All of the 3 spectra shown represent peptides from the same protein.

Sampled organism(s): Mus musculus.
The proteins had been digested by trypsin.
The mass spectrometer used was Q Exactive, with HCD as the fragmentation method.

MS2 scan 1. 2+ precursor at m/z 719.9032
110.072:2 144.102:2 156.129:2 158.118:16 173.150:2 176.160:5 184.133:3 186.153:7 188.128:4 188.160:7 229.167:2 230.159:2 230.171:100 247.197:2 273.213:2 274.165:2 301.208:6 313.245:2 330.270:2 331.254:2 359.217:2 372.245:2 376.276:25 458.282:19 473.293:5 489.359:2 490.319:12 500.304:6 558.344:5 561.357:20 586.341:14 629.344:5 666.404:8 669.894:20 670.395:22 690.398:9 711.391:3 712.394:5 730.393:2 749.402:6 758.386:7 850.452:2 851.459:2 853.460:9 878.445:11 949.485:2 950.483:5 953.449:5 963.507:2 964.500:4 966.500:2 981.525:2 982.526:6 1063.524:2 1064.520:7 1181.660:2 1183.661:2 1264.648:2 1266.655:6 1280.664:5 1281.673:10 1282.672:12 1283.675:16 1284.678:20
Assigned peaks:
y1+ 376.28
y2+ 490.32
y3+ 561.36
y4+ 690.40
y5+ 853.46
y6+ 981.53
b1+ 458.28
b2+ 586.34
b3+ 749.40
b4+ 878.45
b5+ 949.49
b6+ 1063.52
y2-NH3+ 473.29
y6-H2O+ 963.51
y6-NH3+ 964.50
a2+ 558.34
a4+ 850.45
precursor-NH3++ 711.39
whole tag 230.17
Best hit: [TMT6plex]-K[Succinyl]QYEANK[TMT6plex]
Conf.: fairly high, 90%

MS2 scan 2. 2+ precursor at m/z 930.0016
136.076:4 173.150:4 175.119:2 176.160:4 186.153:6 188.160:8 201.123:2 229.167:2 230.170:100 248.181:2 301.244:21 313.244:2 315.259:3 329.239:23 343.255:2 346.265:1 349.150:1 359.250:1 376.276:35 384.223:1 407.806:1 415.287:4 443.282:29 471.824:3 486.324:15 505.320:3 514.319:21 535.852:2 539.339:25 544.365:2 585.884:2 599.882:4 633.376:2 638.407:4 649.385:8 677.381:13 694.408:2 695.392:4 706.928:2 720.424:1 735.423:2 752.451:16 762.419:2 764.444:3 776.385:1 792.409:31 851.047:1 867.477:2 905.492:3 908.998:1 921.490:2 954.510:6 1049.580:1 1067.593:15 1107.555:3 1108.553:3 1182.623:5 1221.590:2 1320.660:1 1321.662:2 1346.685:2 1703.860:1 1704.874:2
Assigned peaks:
y1+ 376.28
y2+ 539.34
y3+ 638.41
y4+ 752.45
y5+ 867.48
y6+ 954.51
y7+ 1067.59
y8+ 1182.62
b1+ 329.24
b2+ 443.28
b3+ 514.32
b4+ 677.38
b5+ 792.41
b6+ 905.49
b8+ 1107.56
b9+ 1221.59
b10+ 1320.66
y1-NH3+ 359.25
y4-NH3+ 735.42
y7-H2O+ 1049.58
a1+ 301.24
a2+ 415.29
a3+ 486.32
a4+ 649.39
precursor-NH3++ 921.49
int LS 201.12
int NAY 349.15
imm(Y) 136.08
whole tag 230.17
b8+ iso1 1108.55
b10+ iso1 1321.66
Best hit: [TMT6plex]-VNAYN[Deamidated]LSDNVYK[TMT6plex]
Conf.: high, 99%

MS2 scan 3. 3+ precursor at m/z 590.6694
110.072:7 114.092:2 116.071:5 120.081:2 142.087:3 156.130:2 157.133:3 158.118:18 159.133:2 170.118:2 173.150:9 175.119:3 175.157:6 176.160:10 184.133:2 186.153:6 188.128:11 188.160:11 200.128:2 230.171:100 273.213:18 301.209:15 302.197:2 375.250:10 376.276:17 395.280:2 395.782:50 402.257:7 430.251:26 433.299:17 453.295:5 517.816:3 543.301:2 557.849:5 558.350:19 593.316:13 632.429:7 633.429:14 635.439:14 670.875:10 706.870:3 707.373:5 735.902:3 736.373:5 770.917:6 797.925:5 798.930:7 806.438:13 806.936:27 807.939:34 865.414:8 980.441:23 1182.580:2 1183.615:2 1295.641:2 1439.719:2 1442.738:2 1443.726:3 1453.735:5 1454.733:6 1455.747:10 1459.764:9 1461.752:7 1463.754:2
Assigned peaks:
y1+ 376.28
y2+ 433.30
y3++ 395.78
y4++ 453.30
y5++ 517.82
y7++ 670.88
b1+ 301.21
b2+ 430.25
b3+ 593.32
b4+ 736.37
b5+ 865.41
b6+ 980.44
a1+ 273.21
a2+ 402.26
whole tag 230.17
Best hit: [TMT6plex]-AEYE[Methyl]EDK[TMT6plex]GK[TMT6plex]
Conf.: fairly high, 90%

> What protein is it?
Nebulin (Neb, A0A571BF58).